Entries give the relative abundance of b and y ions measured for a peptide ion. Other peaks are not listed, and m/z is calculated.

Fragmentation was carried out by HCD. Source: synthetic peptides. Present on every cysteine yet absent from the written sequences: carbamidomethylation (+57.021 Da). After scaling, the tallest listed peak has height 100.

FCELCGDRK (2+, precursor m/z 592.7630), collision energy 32
147.113 7 y1;
303.214 29 y2;
308.106 52 b2;
318.150 3 y5++;
374.692 4 y6++;
418.241 3 y3;
437.149 34 b3;
439.213 4 y7++;
475.262 28 y4;
519.229 53 y8++;
550.233 5 b4;
635.293 67 y5;
748.377 62 y6;
877.420 100 y7;
882.312 2 b7;
1037.450 26 y8

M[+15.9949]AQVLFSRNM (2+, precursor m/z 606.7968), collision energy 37
150.058 9 y1;
219.080 33 b2;
264.101 12 y2;
347.138 60 b3;
420.202 6 y3;
446.207 7 b4;
507.234 33 y4;
654.303 76 y5;
767.387 100 y6;
866.455 76 y7;
994.514 52 y8;
1065.551 16 y9

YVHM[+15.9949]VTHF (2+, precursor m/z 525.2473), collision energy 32
166.086 22 y1;
263.139 11 b2;
303.145 27 y2;
394.181 100 y6++;
400.198 26 b3;
404.193 12 y3;
442.708 20 b7++;
443.716 18 y7++;
503.261 14 y4;
547.233 6 b4;
646.302 6 b5;
650.297 28 y5;
747.349 9 b6;
787.356 39 y6;
884.408 5 b7;
886.424 4 y7

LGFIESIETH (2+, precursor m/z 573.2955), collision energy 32
156.077 44 y1;
171.113 17 b2;
257.124 46 y2;
318.181 65 b3;
386.167 29 y3;
414.709 5 y7++;
488.243 3 y8++;
499.251 14 y4;
586.283 52 y5;
715.326 100 y6;
828.410 57 y7;
975.478 10 y8;
1032.500 38 y9

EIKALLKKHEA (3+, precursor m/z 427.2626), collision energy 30
219.098 4 y2;
243.134 23 b2;
306.677 4 y5++;
356.156 34 y3;
363.219 3 y6++;
419.761 9 y7++;
442.266 15 b4;
455.279 26 y8++;
462.816 4 b8++;
484.251 26 y4;
519.327 100 y9++;
555.350 11 b5;
612.346 26 y5;
725.430 15 y6;
838.515 15 y7;
909.552 15 y8

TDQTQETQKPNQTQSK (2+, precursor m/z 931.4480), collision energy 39
147.113 10 y1;
217.082 29 b2;
234.145 27 y2;
345.140 28 b3;
362.203 10 y3;
446.188 16 b4;
463.251 17 y4;
591.310 11 y5;
705.353 12 y6;
802.405 100 y7;
930.500 27 y8;
1159.607 13 y10;
1271.586 7 b11;
1288.649 7 y11

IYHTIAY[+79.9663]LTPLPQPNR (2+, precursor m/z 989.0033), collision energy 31
175.119 22 y1;
386.215 24 y3;
414.214 54 b3;
515.261 38 b4;
611.326 57 y5;
628.345 7 b5;
699.382 11 b6;
821.463 100 y7;
850.930 47 y14++;
922.510 41 y8;
942.412 25 b7;
1035.595 31 y9;
1055.496 10 b8;
1278.624 35 y10;
1349.661 77 y11;
1462.745 38 y12;
1563.793 39 y13

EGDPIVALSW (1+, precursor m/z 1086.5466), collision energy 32
205.097 11 y1;
292.129 30 y2;
302.098 24 b3;
399.151 18 b4;
512.235 62 b5;
575.319 8 y5;
611.304 68 b6;
682.341 100 b7;
795.425 46 b8;
882.457 15 b9

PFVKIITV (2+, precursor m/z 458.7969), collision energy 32
118.086 51 y1;
219.134 100 y2;
245.128 72 b2;
344.197 72 b3;
349.734 9 b6++;
472.292 28 b4;
573.397 29 y5;
585.376 49 b5;
672.465 41 y6;
698.460 29 b6;
819.534 25 y7

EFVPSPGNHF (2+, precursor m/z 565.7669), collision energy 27
166.086 15 y1;
277.118 63 b2;
286.135 3 y5++;
303.145 4 y2;
376.187 10 b3;
378.177 38 y7++;
417.188 2 y3;
427.711 7 y8++;
474.210 2 y4;
571.262 53 y5;
658.294 11 y6;
755.347 100 y7;
854.416 8 y8;
965.448 2 b9

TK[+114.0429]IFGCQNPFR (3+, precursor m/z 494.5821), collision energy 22
175.119 6 y1;
210.124 17 y3++;
267.145 4 y4++;
322.187 4 y2;
331.174 7 y5++;
344.193 19 b2;
411.202 20 b6++;
419.240 100 y3;
439.701 3 y7++;
457.277 15 b3;
475.232 15 b7++;
513.235 7 y8++;
532.253 17 b8++;
533.283 61 y4;
569.777 10 y9++;
604.345 15 b4;
654.314 1 b10++;
661.342 42 y5;
690.846 2 y10++;
821.397 19 b6;
878.394 4 y7;
949.456 8 b7;
1063.499 5 b8

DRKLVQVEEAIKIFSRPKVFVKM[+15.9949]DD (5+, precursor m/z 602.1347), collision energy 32
134.045 18 y1;
249.072 14 y2;
257.161 7 b4++;
272.135 7 b2;
306.695 21 b5++;
370.724 11 b6++;
396.107 25 y3;
400.230 14 b3;
420.259 14 b7++;
484.780 14 b8++;
508.303 14 b13+++;
513.314 25 b4;
524.202 18 y4;
533.285 21 y13+++;
549.301 46 b9++;
584.820 100 b10++;
586.337 32 b15+++;
612.383 18 b5;
613.678 4 y15+++;
623.271 7 y5;
637.357 18 y16+++;
638.370 7 b16+++;
641.362 29 b11++;
669.348 14 y11++;
680.371 11 y17+++;
705.409 11 b12++;
713.420 7 b18+++;
723.385 25 y18+++;
740.441 18 b6;
742.882 64 y12++;
756.408 18 y19+++;
770.339 7 y6;
799.424 61 y13++;
828.488 14 b21+++;
839.510 7 b7;
863.471 21 y14++;
968.552 4 b8;
1168.632 11 b10;
1281.716 4 b11

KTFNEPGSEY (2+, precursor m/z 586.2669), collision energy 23
182.081 93 y1;
230.150 5 b2;
311.124 12 y2;
377.218 6 b3;
387.693 2 b7++;
398.156 4 y3;
431.209 4 b8++;
455.177 2 y4;
491.261 6 b4;
495.730 9 b9++;
552.230 83 y5;
620.304 62 b5;
681.273 6 y6;
717.357 4 b6;
774.378 18 b7;
795.316 3 y7;
861.410 42 b8;
942.384 2 y8;
990.453 100 b9